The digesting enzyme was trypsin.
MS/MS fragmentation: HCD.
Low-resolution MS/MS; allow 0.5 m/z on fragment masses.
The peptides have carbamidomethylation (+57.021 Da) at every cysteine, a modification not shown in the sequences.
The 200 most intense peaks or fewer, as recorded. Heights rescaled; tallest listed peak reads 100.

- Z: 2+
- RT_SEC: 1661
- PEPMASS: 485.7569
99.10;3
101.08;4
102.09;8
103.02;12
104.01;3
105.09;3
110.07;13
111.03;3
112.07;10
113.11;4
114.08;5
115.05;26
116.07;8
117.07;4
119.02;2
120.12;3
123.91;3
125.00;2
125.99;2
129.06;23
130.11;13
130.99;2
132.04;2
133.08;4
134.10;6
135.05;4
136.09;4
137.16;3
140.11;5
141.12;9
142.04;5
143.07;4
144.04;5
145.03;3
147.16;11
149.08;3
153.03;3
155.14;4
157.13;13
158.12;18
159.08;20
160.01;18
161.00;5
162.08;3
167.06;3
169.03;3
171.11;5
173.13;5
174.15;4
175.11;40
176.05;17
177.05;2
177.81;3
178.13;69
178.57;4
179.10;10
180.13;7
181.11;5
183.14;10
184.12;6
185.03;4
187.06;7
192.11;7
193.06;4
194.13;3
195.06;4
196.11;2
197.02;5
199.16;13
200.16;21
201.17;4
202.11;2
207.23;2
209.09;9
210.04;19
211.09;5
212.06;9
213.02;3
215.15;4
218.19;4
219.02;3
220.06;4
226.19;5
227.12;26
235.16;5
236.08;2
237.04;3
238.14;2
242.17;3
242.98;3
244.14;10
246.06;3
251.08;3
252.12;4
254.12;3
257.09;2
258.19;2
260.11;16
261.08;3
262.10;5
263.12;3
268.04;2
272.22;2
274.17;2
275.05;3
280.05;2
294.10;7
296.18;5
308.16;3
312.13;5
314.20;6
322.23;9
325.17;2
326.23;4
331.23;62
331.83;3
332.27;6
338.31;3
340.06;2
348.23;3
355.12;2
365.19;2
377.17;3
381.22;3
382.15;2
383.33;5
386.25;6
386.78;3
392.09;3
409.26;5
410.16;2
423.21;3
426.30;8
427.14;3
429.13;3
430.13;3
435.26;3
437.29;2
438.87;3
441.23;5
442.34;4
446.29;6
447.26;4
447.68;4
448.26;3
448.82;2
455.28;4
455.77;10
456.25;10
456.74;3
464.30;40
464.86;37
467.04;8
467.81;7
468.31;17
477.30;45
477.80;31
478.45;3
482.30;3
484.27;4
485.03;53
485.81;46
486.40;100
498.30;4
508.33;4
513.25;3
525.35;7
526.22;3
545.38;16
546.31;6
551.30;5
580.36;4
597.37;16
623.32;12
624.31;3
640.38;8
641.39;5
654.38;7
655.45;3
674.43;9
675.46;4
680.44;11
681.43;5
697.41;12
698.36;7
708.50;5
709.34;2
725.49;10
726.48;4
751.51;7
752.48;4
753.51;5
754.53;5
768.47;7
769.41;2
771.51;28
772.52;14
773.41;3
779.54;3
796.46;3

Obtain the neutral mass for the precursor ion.
That works out to 969.499 Da: (m/z − 1.00728) × 2.

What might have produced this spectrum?
- [Carbamyl]-RPEVDGVR (prob. 85%)

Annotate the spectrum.
157.13 y1-H2O+ | 158.12 y1-NH3+ | 175.11 y1+ | 200.16 b1+ | 314.20 y3-NH3+ | 331.23 y3+ | 386.25 y7++ | 409.26 b3-NH3+ | 426.30 b3+ | 427.14 b3+ isotope | 446.29 y4+ | 508.33 b4-NH3+ | 525.35 b4+ | 526.22 b4+ isotope | 545.38 y5+ | 546.31 y5+ isotope | 623.32 b5-NH3+ | 624.31 b5-NH3+ isotope | 640.38 b5+ | 674.43 y6+ | 675.46 y6+ isotope | 697.41 b6+ | 771.51 y7+ | 772.52 y7+ isotope | 796.46 b7+

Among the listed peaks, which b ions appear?
b1, b3, b4, b5, b6 and b7.

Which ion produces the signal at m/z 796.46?
mz=796.46; ion=b7+; description=the first 7 residues (RPEVDGV), charge 1+

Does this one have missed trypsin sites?
No.